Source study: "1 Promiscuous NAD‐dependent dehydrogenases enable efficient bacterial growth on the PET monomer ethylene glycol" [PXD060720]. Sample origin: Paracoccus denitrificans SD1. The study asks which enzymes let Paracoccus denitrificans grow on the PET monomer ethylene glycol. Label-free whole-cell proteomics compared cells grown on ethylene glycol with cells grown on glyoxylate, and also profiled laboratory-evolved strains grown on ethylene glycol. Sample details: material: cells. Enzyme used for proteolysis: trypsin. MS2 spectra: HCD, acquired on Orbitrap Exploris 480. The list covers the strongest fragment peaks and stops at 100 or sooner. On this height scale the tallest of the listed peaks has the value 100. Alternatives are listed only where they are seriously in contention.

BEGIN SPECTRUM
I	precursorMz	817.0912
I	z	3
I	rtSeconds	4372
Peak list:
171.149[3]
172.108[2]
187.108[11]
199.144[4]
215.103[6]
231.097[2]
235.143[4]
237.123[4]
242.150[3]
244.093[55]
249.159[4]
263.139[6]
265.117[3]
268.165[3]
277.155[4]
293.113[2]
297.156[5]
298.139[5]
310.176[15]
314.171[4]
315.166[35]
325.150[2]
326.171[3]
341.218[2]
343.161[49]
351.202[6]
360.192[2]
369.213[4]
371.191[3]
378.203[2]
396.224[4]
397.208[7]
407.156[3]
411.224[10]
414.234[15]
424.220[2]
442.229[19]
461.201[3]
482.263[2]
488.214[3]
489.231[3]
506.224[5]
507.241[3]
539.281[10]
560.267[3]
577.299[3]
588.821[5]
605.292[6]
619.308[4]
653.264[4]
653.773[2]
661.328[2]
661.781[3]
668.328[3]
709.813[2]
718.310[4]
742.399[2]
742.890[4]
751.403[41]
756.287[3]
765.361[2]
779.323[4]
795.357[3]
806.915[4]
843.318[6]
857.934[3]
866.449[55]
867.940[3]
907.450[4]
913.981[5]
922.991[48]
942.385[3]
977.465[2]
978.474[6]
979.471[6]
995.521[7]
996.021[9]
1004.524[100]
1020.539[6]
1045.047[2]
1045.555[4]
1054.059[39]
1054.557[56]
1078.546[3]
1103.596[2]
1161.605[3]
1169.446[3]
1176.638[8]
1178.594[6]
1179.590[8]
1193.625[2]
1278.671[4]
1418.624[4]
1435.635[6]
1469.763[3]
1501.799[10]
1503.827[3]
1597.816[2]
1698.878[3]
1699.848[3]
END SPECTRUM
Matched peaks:
1004.524: y18++
1054.557: y19++ M+1
244.093: b3
866.449: y16++
343.161: b4
922.991: y17++
751.403: y14++
1054.059: y19++
315.166: a4
442.229: b5
310.176: y2
414.234: a5
187.108: internal DV-CO
539.281: y5
411.224: y3
1501.799: y14
996.021: y18-H2O++ M+1
1176.638: y11
995.521: y18-H2O++
1020.539: y10
605.292: b6
263.139: internal VY
215.103: internal DV
588.821: y11++
913.981: y17-H2O++
314.171: internal DVV
806.915: y15-H2O++
277.155: internal YL
249.159: internal YL-CO
237.123: internal TY-CO
199.144: internal VV
1045.555: y19-H2O++ M+1
235.143: internal VY-CO
742.890: y14-NH3++
371.191: internal ALEG
265.117: internal TY
171.149: internal VV-CO
326.171: internal PLD
668.328: y6
577.299: a6
857.934: y16-NH3++
1103.596: y20++
360.192: internal YLT-H2O
424.220: b5-H2O
231.097: internal TE
1045.047: y19-H2O++
742.399: y14-H2O++
325.150: b4-H2O
482.263: y4
378.203: internal YLT
1597.816: b15
Best match: GADVVYLTEPLDRPAALEGATYK
Confidence in the match: firm
Elemental formula: C110H173N27O36
Monoisotopic mass: 2448.2537 Da
Error: -0.8 ppm
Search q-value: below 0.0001
Order not shown by the fragments: G1-D3, T8-E9, P10-D12, P14-A15, A16-L17, Y22-K23
Likely interfering peptide: QASADHPWHEYIPGITYEYYSSM[Oxidation]EMDK [z=4] - y6 756.287, y7 843.318, y9 1169.446, b12 1435.635